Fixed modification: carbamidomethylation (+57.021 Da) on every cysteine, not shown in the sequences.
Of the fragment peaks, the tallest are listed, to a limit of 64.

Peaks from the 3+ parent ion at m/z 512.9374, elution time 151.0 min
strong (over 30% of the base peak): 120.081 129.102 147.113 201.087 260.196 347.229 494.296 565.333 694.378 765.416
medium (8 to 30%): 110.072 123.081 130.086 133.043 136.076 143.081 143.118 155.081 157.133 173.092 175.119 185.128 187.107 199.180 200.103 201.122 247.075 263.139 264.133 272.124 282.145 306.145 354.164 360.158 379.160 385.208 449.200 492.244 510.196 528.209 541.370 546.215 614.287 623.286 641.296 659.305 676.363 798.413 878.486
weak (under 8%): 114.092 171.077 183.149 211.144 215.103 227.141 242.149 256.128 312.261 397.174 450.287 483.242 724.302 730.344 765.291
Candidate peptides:
  [Acetyl]-EKDMLLAEAFSLK: 0.75
  EK[Acetyl]DMLLAEAFSLK: 0.10
  none of these: 0.15
The site of the modification is ambiguous.
From protein: Unconventional myosin-XVIIIa (Myo18a, Q9JMH9) | Neutral mass: 1535.790 Da
Annotated peaks under the best match:
m/z 147.113: y1 +K
m/z 260.196: y2 +L
m/z 347.229: y3 +S
m/z 494.296: y4 +F
m/z 565.333: y5 +A
m/z 694.378: y6 +E
m/z 765.416: y7 +A
m/z 878.486: y8 +L
m/z 546.215: b4
m/z 659.305: b5 +L
m/z 129.102: y1-H2O
m/z 130.086: y1-NH3
m/z 676.363: y6-H2O
m/z 282.145: b2-H2O
m/z 397.174: b3-H2O
m/z 528.209: b4-H2O
m/z 641.296: b5-H2O
m/z 157.133: internal LA-CO
m/z 173.092: internal AE-CO
m/z 185.128: internal LA
m/z 201.087: internal AE
m/z 201.122: internal SL
m/z 247.075: internal DM
m/z 272.124: internal AEA
m/z 306.145: internal AFS
m/z 360.158: internal DML
m/z 385.208: internal LAEA
m/z 120.081: imm(F)

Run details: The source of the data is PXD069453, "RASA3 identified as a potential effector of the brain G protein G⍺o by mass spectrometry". Organism of origin: Mus musculus. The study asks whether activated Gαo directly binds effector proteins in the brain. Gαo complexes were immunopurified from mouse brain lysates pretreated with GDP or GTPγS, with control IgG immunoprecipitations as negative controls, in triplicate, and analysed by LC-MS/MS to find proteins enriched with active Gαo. Conditions of this sample: material: whole brain lysate immunoprecipitate; treatment: anti-Gαo IP, GDP; dose: 100 µM nucleotide; extract: gel plug in-gel tryptic digest. Enzyme used for proteolysis: trypsin. Tandem mass spectra were obtained on Q Exactive Plus by means of HCD fragmentation.